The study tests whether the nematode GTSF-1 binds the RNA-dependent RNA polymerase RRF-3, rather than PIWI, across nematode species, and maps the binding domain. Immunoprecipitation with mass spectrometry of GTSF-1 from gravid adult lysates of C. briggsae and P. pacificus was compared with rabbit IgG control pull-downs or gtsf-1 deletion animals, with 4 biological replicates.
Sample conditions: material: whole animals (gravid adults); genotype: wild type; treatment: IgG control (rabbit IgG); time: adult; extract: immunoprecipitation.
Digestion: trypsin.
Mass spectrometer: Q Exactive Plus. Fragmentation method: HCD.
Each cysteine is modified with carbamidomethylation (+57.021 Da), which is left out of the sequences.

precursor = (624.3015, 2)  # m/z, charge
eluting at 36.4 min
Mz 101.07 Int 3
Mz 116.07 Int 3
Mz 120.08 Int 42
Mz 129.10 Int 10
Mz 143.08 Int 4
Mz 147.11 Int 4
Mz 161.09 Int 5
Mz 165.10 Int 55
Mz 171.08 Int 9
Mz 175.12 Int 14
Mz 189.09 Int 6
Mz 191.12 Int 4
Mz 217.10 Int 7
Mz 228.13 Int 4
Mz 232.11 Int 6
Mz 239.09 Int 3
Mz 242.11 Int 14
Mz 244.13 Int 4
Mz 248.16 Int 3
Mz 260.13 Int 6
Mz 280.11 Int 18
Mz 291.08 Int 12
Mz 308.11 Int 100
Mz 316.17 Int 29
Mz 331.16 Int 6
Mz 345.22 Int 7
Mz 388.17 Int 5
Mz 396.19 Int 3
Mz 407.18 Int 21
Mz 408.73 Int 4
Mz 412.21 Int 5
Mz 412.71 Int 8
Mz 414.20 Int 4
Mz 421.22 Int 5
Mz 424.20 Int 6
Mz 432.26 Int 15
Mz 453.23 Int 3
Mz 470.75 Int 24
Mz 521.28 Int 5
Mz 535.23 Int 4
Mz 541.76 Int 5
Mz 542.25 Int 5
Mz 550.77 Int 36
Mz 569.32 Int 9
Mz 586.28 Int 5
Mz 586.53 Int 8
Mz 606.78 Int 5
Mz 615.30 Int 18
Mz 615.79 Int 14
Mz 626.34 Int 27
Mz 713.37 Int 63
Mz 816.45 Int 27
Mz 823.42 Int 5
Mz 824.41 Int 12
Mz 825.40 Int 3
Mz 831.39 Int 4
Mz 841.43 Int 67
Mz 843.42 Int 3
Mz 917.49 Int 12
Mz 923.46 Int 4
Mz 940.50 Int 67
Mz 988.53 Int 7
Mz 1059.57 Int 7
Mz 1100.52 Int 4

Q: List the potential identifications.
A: FCVQSGHSGLR, 99%

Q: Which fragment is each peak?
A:
101.07 → Q immonium
120.08 → F immonium
175.12 → y1
228.13 → int VQ
280.11 → a2
308.11 → b2
345.22 → y3
388.17 → int CVQ
407.18 → b3
412.21 → y8-H2O^2+
412.71 → y8-NH3^2+
421.22 → y8^2+
432.26 → y4
470.75 → y9^2+
535.23 → b4
541.76 → y10-H2O^2+
542.25 → y10-NH3^2+
550.77 → y10^2+
569.32 → y5
615.30 → parent-H2O^2+
626.34 → y6
713.37 → y7
823.42 → y8-H2O
824.41 → y8-NH3
841.43 → y8
940.50 → y9
Likely interfering peptide: STAATPTSISSPK/2 at m/z 624.33, with y1 147.11, b2 189.09, b4 331.16, y8 816.45, y9 917.49, y10 988.53, y11 1059.57